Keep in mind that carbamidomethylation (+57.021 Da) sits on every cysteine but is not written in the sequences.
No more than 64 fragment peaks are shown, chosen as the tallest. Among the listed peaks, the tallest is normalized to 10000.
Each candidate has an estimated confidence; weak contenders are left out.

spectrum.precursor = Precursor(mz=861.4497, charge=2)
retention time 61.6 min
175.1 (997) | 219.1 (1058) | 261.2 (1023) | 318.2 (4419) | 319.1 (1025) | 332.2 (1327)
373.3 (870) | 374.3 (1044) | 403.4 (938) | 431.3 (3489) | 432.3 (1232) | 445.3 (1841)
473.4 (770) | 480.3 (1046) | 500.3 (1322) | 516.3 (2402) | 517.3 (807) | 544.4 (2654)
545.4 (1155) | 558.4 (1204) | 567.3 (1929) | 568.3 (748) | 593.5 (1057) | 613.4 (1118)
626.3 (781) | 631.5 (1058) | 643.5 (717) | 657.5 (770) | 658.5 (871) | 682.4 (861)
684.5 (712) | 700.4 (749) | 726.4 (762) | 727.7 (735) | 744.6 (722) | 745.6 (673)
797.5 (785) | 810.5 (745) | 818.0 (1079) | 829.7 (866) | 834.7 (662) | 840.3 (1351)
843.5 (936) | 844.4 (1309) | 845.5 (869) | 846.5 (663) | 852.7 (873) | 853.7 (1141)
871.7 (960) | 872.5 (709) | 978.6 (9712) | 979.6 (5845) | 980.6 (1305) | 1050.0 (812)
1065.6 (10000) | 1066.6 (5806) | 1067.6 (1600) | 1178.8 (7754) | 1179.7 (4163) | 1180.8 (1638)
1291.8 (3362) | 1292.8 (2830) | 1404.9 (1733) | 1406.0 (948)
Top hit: VAM[+15.9949]ILLSPAQDQYTR (confident, 99%)
PTMs: oxidation on M3; Theoretical neutral mass: 1720.8818 Da; Bonds covered: 9 of 14; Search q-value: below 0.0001; Observed mass: 1720.885 Da
Marked peaks: y(1) (175.1); y(4) (567.3); y(5) (682.4); y(6) (810.5); y(8) (978.6); y(9) (1065.6); y(10) (1178.8); y(11) (1291.8); y(12) (1404.9); b(3) (318.2); b(4) (431.3); b(5) (544.4); b(6) (657.5); b(7) (744.6); b(7)-H2O (726.4); a(4) (403.4); a(5) (516.3); prec-H2O++ (852.7); b(4) isotope (432.3); b(5) isotope (545.4); y(4) isotope (568.3); y(8) isotope (979.6); y(9) isotope (1066.6); y(10) isotope (1179.7); y(11) isotope (1292.8); y(12) isotope (1406.0)

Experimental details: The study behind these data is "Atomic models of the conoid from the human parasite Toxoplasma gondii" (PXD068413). The material is from Toxoplasma gondii. The digest was prepared with trypsin. The mass spectrometer was Orbitrap Eclipse. Fragment tolerance: 0.5 m/z.